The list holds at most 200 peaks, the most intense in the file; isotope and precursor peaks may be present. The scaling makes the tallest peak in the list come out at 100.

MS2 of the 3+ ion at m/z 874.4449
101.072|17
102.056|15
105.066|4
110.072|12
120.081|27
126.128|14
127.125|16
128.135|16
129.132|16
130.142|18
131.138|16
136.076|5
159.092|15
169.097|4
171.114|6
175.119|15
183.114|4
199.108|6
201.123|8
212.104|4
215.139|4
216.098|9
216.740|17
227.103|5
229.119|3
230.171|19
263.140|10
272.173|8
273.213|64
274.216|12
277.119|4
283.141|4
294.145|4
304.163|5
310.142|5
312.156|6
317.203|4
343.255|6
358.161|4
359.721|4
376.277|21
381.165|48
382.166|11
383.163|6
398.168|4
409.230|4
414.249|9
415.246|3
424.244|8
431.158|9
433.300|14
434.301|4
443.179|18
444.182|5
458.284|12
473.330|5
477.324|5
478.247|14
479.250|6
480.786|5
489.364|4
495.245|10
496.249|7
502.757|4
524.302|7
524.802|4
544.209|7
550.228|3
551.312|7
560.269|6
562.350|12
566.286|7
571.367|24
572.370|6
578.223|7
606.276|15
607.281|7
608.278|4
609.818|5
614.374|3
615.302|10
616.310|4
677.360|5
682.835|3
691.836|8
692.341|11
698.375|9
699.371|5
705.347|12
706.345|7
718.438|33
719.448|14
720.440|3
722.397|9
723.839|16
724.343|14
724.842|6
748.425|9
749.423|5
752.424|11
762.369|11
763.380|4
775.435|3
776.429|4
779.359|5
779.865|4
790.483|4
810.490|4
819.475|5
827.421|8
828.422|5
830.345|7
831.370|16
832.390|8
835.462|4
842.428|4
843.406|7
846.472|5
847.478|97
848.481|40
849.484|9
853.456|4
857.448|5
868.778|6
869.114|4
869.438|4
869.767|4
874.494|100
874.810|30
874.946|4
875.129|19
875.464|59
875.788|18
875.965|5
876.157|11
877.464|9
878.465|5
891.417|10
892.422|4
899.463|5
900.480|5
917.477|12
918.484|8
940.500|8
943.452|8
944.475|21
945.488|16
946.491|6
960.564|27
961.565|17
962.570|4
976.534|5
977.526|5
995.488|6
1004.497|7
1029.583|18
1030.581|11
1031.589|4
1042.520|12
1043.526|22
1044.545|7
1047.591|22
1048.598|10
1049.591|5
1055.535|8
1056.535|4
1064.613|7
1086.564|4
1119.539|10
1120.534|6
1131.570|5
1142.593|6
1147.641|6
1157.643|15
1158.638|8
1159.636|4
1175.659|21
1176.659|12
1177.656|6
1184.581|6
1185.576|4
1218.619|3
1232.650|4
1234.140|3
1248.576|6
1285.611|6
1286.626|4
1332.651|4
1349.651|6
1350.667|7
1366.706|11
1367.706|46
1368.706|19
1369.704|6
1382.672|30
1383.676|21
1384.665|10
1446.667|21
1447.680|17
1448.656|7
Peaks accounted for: 175.119: y1 | 478.247: y4 | 615.302: y5 | 762.369: y6 | 891.417: y7 | 1004.497: y8 | 502.757: y8(2+) | 1119.539: y9 | 560.269: y9(2+) | 1248.576: y10 | 1446.667: y12 | 723.839: y12(2+) | 831.370: y14(2+) | 343.255: b1 | 458.284: b2 | 571.367: b3 | 718.438: b4 | 847.478: b5 | 960.564: b6 | 1047.591: b7 | 1175.659: b8 | 414.249: y4-CH4SO | 698.375: y6-CH4SO | 827.421: y7-CH4SO | 940.500: y8-CH4SO | 1055.535: y9-CH4SO | 1382.672: y12-CH4SO | 691.836: y12-CH4SO(2+) | 779.359: y13-NH3(2+) | 943.452: y16-H2O(2+) | 1029.583: b7-H2O | 1157.643: b8-H2O | 868.778: p-NH3(3+) | 358.161: EDL internal | 443.179: PTED internal | 101.072: Q immonium | 102.056: E immonium | 110.072: H immonium | 120.081: F immonium | 230.171: intact tag | 126.128: tag reporter | 127.125: tag reporter | 128.135: tag reporter | 129.132: tag reporter | 130.142: tag reporter | 131.138: tag reporter | 444.182: PTED internal M+1 | 479.250: y4 M+1 | 572.370: b3 M+1 | 616.310: y5 M+1 | 692.341: y12-CH4SO(2+) M+1 | 719.448: b4 M+1 | 724.343: y12(2+) M+1 | 724.842: y12(2+) M+2 | 779.865: y13-NH3(2+) M+1 | 828.422: y7-CH4SO M+1 | 848.481: b5 M+1 | 849.484: b5 M+2 | 869.114: p-NH3(3+) M+1 | 892.422: y7 M+1 | 961.565: b6 M+1 | 962.570: b6 M+2 | 1030.581: b7-H2O M+1 | 1031.589: b7-H2O M+2 | 1048.598: b7 M+1 | 1056.535: y9-CH4SO M+1 | 1120.534: y9 M+1 | 1158.638: b8-H2O M+1 | 1159.636: b8-H2O M+2 | 1176.659: b8 M+1 | 1177.656: b8 M+2 | 1383.676: y12-CH4SO M+1 | 1447.680: y12 M+1
Peptide call: [+229.1629]-LDLFEISQPTEDLEFHGVM[+15.9949]R
Estimated probability: 99%
Modified residues: a TMT 6/10/11-plex tag on the N-terminus and oxidation on M19; Mass error: +3.2 ppm; Explained intensity: 45%; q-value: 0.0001; Species: Rattus norvegicus

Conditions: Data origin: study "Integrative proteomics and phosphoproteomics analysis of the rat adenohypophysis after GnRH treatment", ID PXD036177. Sample species: Rattus norvegicus. Conditions of this sample: material: adenohypophysis; multiplexed conditions: negative control and GnRH (gonadorelin) treated. Digestion: trypsin. Spectra were recorded on Q Exactive HF using HCD fragmentation.